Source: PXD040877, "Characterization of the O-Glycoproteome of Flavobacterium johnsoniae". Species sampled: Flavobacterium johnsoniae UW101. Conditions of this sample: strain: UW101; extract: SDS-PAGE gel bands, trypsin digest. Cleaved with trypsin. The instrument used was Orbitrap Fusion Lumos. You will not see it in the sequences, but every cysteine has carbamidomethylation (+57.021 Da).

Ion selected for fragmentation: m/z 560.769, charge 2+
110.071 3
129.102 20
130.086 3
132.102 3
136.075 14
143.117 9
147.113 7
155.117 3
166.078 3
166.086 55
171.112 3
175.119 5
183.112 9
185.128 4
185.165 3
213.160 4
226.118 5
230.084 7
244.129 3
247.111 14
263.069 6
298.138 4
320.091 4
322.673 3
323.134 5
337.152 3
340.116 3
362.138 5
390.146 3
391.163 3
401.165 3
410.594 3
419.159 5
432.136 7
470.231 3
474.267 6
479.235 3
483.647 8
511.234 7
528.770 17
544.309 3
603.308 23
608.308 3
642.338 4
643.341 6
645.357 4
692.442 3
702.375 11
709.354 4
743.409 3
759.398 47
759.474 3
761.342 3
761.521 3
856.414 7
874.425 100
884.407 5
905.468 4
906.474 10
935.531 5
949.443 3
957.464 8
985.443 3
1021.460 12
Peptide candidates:
  VM(ox)DGVEREGL	near certain, 99%
PTMs: oxidation on M2; Monoisotopic mass: 1119.5230 Da; Matched intensity: 54%; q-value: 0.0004; Protein: Uncharacterized protein (Fjoh_0609, A5FMC3); Residues: 71-80; Organism: Flavobacterium johnsoniae; Measured neutral mass: 1119.523 Da; Order taken from the database: R7-G9
Labelled peaks: 132.102 (y_1) | 474.267 (y_4) | 603.308 (y_5) | 702.375 (y_6) | 759.398 (y_7) | 874.425 (y_8) | 1021.460 (y_9) | 511.234 (y_9²⁺) | 247.111 (b_2) | 362.138 (b_3) | 419.159 (b_4) | 171.112 (y_2-H2O) | 856.414 (y_8-H2O) | 957.464 (y_9-CH4SO) | 479.235 (y_9-CH4SO²⁺) | 183.112 (b_2-CH4SO) | 298.138 (b_3-CH4SO) | 391.163 (a_4) | 528.770 (precursor-CH4SO²⁺) | 263.069 (M(ox)D internal) | 320.091 (M(ox)DG internal) | 401.165 (DGVE internal)